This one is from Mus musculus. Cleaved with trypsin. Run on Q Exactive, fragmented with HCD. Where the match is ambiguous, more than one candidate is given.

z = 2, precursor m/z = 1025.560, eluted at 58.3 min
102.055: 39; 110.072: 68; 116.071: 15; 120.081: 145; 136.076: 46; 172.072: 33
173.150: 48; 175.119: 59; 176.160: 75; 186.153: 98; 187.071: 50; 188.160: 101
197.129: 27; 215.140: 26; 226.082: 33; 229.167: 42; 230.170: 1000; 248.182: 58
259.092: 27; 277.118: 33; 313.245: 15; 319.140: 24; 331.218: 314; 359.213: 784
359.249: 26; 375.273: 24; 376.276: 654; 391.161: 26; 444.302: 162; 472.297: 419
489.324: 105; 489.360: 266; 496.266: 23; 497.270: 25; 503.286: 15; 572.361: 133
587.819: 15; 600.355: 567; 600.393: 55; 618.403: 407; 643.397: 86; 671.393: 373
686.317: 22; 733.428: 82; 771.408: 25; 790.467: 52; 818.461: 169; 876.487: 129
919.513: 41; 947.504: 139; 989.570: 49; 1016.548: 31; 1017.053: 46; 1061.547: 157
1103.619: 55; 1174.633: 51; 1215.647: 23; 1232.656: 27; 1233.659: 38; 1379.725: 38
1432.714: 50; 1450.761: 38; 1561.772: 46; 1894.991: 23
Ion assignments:
- intact tag, 230.170
- b(1), 359.213
- y(1), 376.276
- b(3), 600.355
- b(2), 472.297
- y(3), 618.403
- b(4), 671.393
- a(1), 331.218
- y(2), 489.360
- b(5), 818.461
- a(2), 444.302
- b(7), 1061.547
- imm. F, 120.081
- b(6), 947.504
- a(3), 572.361
- y(5), 876.487
- a(4), 643.397
- y(4), 733.428
- y(3)-H2O, 600.393
- y(7), 1103.619
- a(5), 790.467
- b(8), 1174.633
- b(10), 1432.714
- y(6), 989.570
- prec-NH3^2, 1017.053
- b(11), 1561.772
- a(6), 919.513
- imm. E, 102.055
- y(8) M+1, 1233.659
- y(10), 1450.761
- y(9), 1379.725
- int FE, 277.118
- prec-H2O^2, 1016.548
- y(8), 1232.656
- int E(+14.02)D, 259.092
- int FEN, 391.161
- y(1)-NH3, 359.249
ID: (+229.16)-ELQAFENIE(+14.02)DEIK(+229.16), 0.90
Chemical formula: C86[13C]8H150N18[15N]2O30 | Monoisotopic mass: 2049.1036 Da | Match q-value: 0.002 | Protein: Calsequestrin-1 (Casq1, O09165) | Residues: 169-181 | Taxon: Mus musculus | Observed mass: 2049.105 Da | Residues the ladder does not order: none